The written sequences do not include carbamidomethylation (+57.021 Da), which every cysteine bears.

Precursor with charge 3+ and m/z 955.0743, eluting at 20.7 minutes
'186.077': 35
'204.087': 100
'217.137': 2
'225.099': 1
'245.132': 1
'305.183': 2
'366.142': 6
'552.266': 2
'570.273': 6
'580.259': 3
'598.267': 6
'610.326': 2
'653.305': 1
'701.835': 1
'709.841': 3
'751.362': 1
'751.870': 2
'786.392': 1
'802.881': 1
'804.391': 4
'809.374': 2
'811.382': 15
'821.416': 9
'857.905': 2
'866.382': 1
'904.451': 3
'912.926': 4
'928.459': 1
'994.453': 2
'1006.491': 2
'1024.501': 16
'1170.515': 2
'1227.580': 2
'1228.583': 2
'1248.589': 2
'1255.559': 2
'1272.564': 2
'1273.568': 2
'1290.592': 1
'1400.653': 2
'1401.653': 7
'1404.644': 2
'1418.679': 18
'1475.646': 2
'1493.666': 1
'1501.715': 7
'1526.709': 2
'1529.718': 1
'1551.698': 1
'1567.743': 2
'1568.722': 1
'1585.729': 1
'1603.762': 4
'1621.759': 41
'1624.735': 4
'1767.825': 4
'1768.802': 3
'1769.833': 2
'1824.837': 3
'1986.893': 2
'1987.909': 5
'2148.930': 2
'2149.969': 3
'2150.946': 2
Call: IMESHPN(HexNAc4Hex3Fuc1)GTFSAK
Estimated probability: 0.90
Modified residues: an N-glycan of composition HexNAc4Hex3Fuc1 on N7; Elemental formula: C117H187N21O59S; Calculated monoisotopic mass: 2862.1999 Da; Mass error: +0.4 ppm; Share of listed intensity explained: 75%
Peaks accounted for:
204.087: HexNAc
1621.759: Y1
186.077: HexNAc-H2O
1418.679: Y0
811.382: Y1²⁺
821.416: y8
570.273: a5
598.267: b5
366.142: HexHexNAc
1987.909: Y3 M+1
1767.825: Y1+Fuc
804.391: y8-NH3
912.926: Y2²⁺
1824.837: Y2
580.259: b5-H2O
709.841: Y0²⁺
1986.893: Y3
610.326: y6
305.183: y3
217.137: a2
809.374: b7
2148.930: Y4
1273.568: b12 M+1
1272.564: b12
1255.559: b12-NH3
225.099: int(SH)
866.382: b8
245.132: b2
653.305: y12²⁺

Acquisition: For digestion, trypsin was used. Acquisition: HCD on Q Exactive.